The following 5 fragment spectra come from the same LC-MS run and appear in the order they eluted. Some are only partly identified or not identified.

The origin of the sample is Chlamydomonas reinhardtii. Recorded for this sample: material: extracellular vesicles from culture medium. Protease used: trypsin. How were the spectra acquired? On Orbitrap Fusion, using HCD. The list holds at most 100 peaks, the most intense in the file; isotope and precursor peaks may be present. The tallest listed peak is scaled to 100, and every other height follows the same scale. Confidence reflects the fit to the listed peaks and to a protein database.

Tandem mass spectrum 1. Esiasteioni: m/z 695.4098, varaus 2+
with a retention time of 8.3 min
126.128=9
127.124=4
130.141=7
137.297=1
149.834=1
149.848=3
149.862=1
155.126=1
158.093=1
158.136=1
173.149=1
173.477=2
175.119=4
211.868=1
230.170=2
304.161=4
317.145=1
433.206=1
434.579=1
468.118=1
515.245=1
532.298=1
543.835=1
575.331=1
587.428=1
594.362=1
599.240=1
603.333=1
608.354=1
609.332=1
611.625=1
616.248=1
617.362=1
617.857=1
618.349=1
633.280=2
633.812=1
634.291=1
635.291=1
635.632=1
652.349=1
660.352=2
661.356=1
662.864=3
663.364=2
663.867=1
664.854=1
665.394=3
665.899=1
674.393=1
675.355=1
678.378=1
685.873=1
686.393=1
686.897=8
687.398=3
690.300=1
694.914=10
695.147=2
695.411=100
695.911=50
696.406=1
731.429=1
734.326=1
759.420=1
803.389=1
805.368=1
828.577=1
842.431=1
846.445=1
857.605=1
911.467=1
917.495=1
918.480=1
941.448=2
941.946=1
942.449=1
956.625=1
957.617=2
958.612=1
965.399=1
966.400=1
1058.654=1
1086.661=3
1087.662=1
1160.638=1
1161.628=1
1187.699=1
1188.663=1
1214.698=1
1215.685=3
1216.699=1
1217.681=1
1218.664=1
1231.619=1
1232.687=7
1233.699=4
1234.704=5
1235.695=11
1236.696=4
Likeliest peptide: unassigned

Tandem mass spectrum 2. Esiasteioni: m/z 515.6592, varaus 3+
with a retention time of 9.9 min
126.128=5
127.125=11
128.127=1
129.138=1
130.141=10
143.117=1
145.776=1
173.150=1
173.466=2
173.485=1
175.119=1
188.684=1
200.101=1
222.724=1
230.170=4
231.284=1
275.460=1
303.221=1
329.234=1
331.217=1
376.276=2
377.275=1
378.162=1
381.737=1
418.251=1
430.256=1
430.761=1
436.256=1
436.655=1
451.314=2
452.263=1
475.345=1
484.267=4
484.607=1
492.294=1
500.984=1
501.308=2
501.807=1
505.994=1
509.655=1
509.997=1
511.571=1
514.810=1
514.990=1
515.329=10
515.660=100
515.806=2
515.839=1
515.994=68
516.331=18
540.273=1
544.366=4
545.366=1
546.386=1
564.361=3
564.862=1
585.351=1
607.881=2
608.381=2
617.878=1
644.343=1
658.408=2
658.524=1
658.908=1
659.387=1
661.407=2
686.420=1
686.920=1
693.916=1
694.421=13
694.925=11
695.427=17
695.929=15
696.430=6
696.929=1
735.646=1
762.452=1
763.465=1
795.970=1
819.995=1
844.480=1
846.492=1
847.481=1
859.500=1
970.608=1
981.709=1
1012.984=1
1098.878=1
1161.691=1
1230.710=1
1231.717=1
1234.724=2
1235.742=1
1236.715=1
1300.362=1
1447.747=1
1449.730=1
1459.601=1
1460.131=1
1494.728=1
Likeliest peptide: (tmt)-TSPEK(tmt)PAK(tmt) (prob. 0.65)
Fragment matches:
- reporter ion, 126.128
- reporter ion, 127.125
- reporter ion, 128.127
- reporter ion, 129.138
- reporter ion, 130.141
- intact tag, 230.170
- a1, 303.221
- b1, 331.217
- y1, 376.276
- b2, 418.251
- y4++, 451.314
- b5-H2O++, 492.294
- b5++, 501.308
- b5++ iso1, 501.807
- parent-H2O+++, 509.655
- parent+++, 515.660
- parent+++ iso1, 515.994
- parent+++ iso2, 516.331
- y3, 544.366
- y3 iso1, 545.366
- y6++, 564.361
- y6++ iso1, 564.862
- b7++, 585.351
- y7++, 607.881
- y7++ iso1, 608.381
- b4, 644.343

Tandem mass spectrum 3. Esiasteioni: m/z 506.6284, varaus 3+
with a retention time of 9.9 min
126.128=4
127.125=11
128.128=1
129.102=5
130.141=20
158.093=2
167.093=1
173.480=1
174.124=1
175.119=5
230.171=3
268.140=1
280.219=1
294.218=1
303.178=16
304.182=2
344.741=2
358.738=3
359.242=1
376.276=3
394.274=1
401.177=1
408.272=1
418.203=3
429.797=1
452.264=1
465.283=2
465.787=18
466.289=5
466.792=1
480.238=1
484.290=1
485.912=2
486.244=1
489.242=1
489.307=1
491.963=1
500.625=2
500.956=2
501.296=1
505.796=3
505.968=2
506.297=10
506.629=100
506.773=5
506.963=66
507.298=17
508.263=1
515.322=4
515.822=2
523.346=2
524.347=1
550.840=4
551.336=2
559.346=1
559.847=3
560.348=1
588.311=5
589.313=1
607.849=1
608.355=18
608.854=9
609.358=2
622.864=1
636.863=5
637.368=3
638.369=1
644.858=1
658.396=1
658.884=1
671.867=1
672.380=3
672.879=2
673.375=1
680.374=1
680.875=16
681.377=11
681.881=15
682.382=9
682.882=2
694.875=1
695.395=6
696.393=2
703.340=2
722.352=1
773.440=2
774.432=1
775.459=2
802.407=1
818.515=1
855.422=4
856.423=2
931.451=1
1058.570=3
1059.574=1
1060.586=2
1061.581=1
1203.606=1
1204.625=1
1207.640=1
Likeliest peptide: (tmt)-K(tmt)EVEAAEQR (prob. 0.45)
Fragment matches:
- reporter ion, 126.128
- reporter ion, 127.125
- reporter ion, 128.128
- reporter ion, 130.141
- y1-NH3, 158.093
- y1, 175.119
- intact tag, 230.171
- y7+++, 268.140
- b1++, 294.218
- y2, 303.178
- y2 iso1, 304.182
- b2++, 358.738
- b2++ iso1, 359.242
- b3++, 408.272
- parent-H2O+++, 500.625
- parent-H2O+++ iso1, 500.956
- parent+++, 506.629
- parent+++ iso1, 506.963
- parent+++ iso2, 507.298
- b7++, 608.355
- b7++ iso1, 608.854
- b7++ iso2, 609.358
- b8++, 672.380
- b8++ iso1, 672.879
- b8++ iso2, 673.375
- y6, 703.340
- y7, 802.407
- y8, 931.451

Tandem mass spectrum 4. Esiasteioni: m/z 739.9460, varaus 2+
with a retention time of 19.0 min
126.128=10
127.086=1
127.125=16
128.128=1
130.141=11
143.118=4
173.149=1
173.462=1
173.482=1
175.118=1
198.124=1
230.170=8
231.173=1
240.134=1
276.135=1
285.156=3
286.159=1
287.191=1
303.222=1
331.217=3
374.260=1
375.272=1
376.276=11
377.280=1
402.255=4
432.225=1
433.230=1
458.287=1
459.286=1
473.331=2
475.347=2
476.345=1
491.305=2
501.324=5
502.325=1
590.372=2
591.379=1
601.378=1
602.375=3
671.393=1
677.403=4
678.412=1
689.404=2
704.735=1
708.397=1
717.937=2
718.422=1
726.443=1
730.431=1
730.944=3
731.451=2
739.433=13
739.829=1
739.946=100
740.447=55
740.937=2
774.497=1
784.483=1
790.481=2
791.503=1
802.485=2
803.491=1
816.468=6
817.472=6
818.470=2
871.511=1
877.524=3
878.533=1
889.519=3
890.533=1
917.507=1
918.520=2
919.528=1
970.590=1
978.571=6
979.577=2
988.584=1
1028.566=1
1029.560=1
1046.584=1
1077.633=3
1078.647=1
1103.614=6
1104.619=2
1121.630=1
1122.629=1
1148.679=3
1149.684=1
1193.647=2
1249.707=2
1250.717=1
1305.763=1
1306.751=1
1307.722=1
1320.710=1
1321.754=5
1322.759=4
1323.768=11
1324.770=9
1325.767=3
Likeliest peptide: unassigned

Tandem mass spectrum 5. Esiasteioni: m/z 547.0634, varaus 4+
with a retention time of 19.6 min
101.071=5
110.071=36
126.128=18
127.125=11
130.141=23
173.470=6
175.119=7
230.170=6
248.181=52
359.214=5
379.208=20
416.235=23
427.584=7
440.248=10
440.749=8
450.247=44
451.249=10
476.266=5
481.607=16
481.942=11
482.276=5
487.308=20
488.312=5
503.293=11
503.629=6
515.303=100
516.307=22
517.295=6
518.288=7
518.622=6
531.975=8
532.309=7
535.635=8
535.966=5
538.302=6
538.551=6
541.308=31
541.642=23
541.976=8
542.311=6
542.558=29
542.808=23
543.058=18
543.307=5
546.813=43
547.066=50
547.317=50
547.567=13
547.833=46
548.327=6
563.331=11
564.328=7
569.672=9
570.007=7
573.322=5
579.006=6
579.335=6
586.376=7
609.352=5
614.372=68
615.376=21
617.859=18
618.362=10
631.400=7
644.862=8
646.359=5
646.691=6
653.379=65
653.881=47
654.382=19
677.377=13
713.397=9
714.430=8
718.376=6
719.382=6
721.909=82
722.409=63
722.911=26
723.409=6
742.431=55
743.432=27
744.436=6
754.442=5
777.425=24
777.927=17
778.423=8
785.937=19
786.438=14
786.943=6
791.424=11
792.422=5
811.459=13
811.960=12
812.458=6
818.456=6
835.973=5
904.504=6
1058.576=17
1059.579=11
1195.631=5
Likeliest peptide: unknown